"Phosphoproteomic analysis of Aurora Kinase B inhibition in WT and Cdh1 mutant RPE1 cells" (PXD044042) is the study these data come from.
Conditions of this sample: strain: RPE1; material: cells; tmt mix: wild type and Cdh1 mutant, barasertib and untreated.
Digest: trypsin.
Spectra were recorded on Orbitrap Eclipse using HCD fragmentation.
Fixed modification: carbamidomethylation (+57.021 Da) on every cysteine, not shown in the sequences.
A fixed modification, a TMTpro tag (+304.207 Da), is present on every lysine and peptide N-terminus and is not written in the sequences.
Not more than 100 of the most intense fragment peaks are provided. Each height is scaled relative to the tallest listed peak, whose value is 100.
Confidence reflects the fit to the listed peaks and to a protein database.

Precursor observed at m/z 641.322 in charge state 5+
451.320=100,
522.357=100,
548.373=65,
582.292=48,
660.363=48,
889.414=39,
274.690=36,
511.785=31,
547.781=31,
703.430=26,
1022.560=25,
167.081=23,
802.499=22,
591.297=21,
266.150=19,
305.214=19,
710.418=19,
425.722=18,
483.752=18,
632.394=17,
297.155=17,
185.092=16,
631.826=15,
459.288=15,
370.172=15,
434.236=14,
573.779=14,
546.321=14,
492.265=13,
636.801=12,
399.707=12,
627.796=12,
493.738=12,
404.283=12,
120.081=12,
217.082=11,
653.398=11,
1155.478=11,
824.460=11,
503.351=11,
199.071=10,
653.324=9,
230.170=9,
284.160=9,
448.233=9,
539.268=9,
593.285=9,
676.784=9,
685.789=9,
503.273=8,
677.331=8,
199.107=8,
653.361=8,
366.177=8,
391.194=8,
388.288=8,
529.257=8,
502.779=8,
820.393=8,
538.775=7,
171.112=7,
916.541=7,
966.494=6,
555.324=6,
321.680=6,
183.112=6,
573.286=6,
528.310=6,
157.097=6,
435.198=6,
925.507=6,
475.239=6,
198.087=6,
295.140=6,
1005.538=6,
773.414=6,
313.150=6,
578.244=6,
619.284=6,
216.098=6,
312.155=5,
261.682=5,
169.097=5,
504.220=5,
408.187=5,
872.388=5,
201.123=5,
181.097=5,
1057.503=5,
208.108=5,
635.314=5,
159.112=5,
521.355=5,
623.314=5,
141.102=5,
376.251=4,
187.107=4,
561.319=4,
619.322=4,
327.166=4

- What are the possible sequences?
  PGSNCS(ph)PAQSVLSEVPSVPTNGMAK, probability 0.99

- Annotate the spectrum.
  451.320: y(1), 522.357: y(2), 261.682: y(2) 2+, 653.398: y(3), 710.418: y(4), 824.460: y(5), 925.507: y(6), 1022.560: y(7), 511.785: y(7) 2+, 561.319: y(8) 2+, 653.361: y(10) 2+, 459.288: b(2), 546.321: b(3), 660.363: b(4), 820.393: b(5), 1155.478: b(8), 1005.538: y(7)-NH3, 502.779: y(7)-H2O 2+, 503.273: y(7)-NH3 2+, 528.310: b(3)-H2O, 889.414: b(6)-H3PO4, 1057.503: b(8)-H3PO4, 266.150: int. VPS-H2O, 284.160: int. VPS, 295.140: int. PTN-H2O, 297.155: int. PAQ, 313.150: int. PTN, 370.172: int. PTNG, 305.214: cleaved tag

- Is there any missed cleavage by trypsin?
  Missed sites: 0.

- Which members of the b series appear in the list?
  b2, b3, b4, b5 and b8.

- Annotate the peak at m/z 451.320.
  It is y(1) at m/z 451.320: the last residue (K), charge 1+.